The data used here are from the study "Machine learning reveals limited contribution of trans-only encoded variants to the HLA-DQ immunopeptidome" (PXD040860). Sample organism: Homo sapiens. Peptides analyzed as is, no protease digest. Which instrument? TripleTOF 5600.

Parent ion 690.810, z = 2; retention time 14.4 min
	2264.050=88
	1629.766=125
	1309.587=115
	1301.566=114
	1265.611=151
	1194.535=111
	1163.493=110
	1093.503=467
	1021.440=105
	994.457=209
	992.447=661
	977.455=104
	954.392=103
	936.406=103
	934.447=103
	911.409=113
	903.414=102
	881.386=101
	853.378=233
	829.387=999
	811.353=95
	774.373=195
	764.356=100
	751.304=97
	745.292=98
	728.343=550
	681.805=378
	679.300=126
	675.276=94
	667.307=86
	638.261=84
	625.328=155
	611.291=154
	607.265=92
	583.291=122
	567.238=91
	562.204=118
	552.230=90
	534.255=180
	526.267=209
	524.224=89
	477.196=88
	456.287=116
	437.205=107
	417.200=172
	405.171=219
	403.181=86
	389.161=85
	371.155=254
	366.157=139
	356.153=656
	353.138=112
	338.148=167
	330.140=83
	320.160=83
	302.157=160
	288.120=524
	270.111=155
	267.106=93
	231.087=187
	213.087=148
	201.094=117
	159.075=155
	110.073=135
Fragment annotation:
y3 +HEA	356.153
y5 +VA	526.267
y6 +V	625.328
y7 +C	728.343
y8 +T	829.387
y9 +Y	992.447
y10 +T	1093.503
b2 +TG	159.075
b3 +E	288.120
b4 +T	389.161
b5 +Y	552.230
b9	954.392
y2-H2O	201.094
y3-H2O	338.148
y8-H2O	811.353
b3-H2O	270.111
b4-H2O	371.155
b9-H2O	936.406
precursor-H2O++	681.805
int HE	267.106
int CVV	302.157
imm H	110.073
Best candidate: TGETYTCVVAHEA
Estimated probability: 99%
Not ruled out: none
Mods: none
Theoretical neutral mass: 1379.6027 Da
Matched intensity: 55%
Backbone bonds with an ion: 9 of 12
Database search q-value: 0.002
Taxon: Homo sapiens
Observed mass: 1379.605 Da
Residues the ladder does not order: T1-G2, H11-A13